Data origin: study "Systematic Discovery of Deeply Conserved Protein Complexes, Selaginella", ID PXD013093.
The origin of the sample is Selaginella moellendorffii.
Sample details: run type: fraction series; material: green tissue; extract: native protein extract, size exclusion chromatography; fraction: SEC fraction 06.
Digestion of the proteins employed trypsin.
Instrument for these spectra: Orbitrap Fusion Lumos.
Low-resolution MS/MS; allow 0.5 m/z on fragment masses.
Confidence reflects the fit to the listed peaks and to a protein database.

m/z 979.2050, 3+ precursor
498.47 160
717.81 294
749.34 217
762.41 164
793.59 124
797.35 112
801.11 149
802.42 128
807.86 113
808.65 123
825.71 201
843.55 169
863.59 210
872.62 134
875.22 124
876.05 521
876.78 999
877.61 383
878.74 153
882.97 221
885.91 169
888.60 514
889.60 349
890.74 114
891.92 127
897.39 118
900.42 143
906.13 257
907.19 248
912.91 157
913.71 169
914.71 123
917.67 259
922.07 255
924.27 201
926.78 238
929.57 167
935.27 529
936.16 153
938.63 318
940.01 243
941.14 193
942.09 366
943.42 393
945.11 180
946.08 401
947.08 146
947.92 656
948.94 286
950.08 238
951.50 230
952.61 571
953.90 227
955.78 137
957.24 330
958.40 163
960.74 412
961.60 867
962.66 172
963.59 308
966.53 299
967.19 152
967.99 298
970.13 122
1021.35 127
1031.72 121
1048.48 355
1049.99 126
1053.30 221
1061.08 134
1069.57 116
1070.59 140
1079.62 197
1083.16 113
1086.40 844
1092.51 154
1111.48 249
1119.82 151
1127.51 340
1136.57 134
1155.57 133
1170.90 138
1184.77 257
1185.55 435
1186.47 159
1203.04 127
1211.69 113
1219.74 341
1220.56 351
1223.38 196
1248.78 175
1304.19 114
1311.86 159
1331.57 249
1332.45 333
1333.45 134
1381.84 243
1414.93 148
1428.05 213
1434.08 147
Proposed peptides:
- TALQQVRPASASTSAQGAVVELSNAPLLR	90%
Matched intensity: 6%
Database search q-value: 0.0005
Source protein: t-SNARE coiled-coil homology domain-containing protein (SELMODRAFT_234811, D8SQ84)
Position in protein: 15-43
Organism: Selaginella moellendorffii
Fragment ions:
mz,ion
498.47,y4
797.35,b7
863.59,y17^2+ or b18^2+
912.91,b19^2+
1111.48,y10
1127.51,b23^2+
1219.74,b25^2+